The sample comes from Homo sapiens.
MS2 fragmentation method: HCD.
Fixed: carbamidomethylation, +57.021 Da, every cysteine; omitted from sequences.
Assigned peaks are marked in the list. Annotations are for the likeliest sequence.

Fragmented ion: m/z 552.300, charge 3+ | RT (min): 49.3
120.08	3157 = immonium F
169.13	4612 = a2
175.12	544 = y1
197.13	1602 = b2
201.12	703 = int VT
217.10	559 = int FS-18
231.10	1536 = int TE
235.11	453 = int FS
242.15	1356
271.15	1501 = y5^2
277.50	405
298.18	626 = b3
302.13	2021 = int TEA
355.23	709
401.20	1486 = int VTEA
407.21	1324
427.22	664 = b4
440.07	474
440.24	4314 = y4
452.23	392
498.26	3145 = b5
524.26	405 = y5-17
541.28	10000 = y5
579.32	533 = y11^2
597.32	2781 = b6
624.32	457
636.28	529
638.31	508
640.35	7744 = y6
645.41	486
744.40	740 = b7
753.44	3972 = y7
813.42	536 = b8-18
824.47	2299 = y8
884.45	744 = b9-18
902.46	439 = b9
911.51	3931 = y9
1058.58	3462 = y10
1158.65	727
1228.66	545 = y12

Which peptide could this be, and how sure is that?
PVTEAVFSALVTGHAR (prob. 0.99)

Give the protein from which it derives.
Leucine-rich PPR motif-containing protein, mitochondrial (LRPPRC, P42704), residues 229 to 244.